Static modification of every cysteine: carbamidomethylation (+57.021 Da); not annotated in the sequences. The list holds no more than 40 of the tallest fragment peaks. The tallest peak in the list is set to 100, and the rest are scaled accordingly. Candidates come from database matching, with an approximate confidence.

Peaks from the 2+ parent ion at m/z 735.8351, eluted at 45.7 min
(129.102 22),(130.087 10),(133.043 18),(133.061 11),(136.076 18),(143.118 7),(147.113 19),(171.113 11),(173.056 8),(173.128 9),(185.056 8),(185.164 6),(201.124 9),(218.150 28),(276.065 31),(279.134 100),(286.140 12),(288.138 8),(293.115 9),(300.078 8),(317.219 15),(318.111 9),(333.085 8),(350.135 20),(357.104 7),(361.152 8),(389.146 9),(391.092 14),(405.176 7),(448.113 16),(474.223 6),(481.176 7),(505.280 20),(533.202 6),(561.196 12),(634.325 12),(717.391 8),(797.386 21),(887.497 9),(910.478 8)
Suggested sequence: IGDCDIYEGMVAK
Posterior probability: 0.99
Formula: C62H99N15O22S2; Monoisotopic mass: 1469.6531 Da; Matched intensity: 57%; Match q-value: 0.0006; Protein match: Protein Obscurin (Obsc, A8DYP0); Protein positions: 2723-2735
Annotated peaks:
mz,ion
129.102,y1-H2O
130.087,y1-NH3
133.043,imm(C(cam))
136.076,imm(Y)
143.118,a2
147.113,y1
171.113,b2
201.124,y2-NH3
218.150,y2
286.140,b3
288.138,internal GMV
317.219,y3
318.111,internal EGM
333.085,internal GDC
350.135,internal YEG
391.092,internal DCD
448.113,internal GDCD
481.176,internal YEGM
505.280,y5
533.202,a5
561.196,b5
634.325,y6
797.386,y7
910.478,y8

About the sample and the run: The sample comes from Drosophila melanogaster. The study asks how Drosophila Neuroligin 2 (DNlg2) controls F-actin assembly at the neuromuscular junction. Mass spectrometry was used to find DNlg2-interacting proteins. One experiment used GFP-Trap pull-down of EGFP-tagged DNlg2 against a GFP-only control. The other used GST pull-downs of the extracellular and intracellular DNlg2 fragments incubated with adult fly head lysate. Sample details: extract: affinity pull-down. Digestion was done with trypsin. Note that the data were acquired on Q Exactive with HCD fragmentation.